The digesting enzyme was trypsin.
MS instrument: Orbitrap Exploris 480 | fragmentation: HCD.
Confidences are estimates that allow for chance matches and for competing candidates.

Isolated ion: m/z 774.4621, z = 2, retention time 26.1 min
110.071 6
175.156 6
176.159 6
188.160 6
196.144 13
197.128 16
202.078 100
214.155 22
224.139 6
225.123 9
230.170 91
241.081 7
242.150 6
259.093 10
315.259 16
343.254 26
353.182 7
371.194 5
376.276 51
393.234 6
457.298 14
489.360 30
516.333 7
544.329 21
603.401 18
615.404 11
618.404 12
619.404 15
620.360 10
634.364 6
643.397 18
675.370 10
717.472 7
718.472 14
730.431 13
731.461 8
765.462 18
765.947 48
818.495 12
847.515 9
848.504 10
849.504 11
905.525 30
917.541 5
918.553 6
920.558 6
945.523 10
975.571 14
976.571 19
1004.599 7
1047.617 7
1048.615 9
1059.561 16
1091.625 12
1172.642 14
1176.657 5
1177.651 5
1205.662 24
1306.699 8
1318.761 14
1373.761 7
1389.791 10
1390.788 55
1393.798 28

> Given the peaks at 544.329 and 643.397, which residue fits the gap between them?
The distance between the peaks is 99.068, which fits the residue mass of valine (V), 99.068.

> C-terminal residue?
Lysine, i.e. K.

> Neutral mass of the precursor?
Neutral mass: 1546.910 Da; formula: (m/z − 1.00728) × 2.

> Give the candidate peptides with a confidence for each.
- [TMT6plex]-LNSVSSQNLK[TMT6plex] (confidence 99%)

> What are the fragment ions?
cleaved tag	230.170
a1	315.259
b1	343.254
y1	376.276
b2	457.298
y2	489.360
a3	516.333
b3	544.329
y3	603.401
a4	615.404
b4	643.397
b5	730.431
y4	731.461
precursor-H2O²⁺	765.462
precursor-NH3²⁺	765.947
y5	818.495
y6	905.525
b7	945.523
y7	1004.599
b8	1059.561
y8	1091.625
b9	1172.642
y9	1205.662